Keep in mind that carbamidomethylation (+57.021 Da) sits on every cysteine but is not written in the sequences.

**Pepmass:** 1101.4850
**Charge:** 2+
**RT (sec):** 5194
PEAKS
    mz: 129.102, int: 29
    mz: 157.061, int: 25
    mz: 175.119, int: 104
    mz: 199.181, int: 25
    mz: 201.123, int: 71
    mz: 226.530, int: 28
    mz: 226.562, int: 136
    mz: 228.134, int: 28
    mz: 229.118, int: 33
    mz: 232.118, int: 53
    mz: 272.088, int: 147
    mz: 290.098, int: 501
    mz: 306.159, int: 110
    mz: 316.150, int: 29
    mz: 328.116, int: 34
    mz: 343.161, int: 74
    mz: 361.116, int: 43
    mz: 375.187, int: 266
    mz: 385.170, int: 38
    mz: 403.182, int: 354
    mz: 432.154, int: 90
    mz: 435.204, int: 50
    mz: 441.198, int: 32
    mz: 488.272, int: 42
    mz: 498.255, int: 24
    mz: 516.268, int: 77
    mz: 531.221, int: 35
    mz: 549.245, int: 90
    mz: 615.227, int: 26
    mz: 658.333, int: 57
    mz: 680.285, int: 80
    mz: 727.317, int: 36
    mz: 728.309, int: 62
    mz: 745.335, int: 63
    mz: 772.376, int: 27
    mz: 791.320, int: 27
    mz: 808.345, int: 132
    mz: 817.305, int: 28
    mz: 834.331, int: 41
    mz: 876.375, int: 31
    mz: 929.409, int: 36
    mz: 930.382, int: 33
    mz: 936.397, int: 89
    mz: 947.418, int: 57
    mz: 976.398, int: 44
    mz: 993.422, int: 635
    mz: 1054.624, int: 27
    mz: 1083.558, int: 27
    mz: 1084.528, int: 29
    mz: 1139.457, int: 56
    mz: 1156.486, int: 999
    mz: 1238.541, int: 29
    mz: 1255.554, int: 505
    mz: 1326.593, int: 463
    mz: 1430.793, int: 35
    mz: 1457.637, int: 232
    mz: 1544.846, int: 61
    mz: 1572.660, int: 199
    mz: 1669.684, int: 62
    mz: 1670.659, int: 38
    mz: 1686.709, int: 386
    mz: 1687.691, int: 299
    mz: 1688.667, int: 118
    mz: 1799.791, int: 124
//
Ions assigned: 175.119 = y1 | 306.159 = y2 | 435.204 = y3 | 549.245 = y4 | 680.285 = y5 | 808.345 = y6 | 936.397 = y7 | 993.422 = y8 | 1156.486 = y9 | 1255.554 = y10 | 1326.593 = y11 | 1457.637 = y12 | 1572.660 = y13 | 1686.709 = y14 | 1799.791 = y15 | 290.098 = b3 | 403.182 = b4 | 516.268 = b5 | 745.335 = b7 | 876.375 = b8 | 947.418 = b9 | 791.320 = y6-NH3 | 976.398 = y8-NH3 | 1139.457 = y9-NH3 | 1669.684 = y14-NH3 | 157.061 = b2-H2O | 272.088 = b3-H2O | 385.170 = b4-H2O | 498.255 = b5-H2O | 728.309 = b7-NH3 | 929.409 = b9-H2O | 930.382 = b9-NH3 | 375.187 = a4 | 488.272 = a5 | 201.123 = internal DI-CO | 228.134 = internal IN | 229.118 = internal DI | 316.150 = internal SDI | 343.161 = internal IND | 361.116 = internal NDM | 432.154 = internal NDMA
Peptide call: SSDIINDMAVYGQQMNEMR (confident)
Molecular formula: C89H144N26O33S3; Monoisotopic mass: 2200.9551 Da; Bond coverage: 16 of 18; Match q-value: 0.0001; Protein: Zn-dependent protease-like protein (Ferpe_1908, H9UEL4); Observed mass: 2200.955 Da

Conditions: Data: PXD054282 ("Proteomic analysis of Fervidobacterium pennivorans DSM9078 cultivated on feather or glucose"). Sampled organism(s): Fervidobacterium pennivorans DSM 9078. The digesting enzyme was trypsin. Instrument of acquisition: Orbitrap Exploris 480.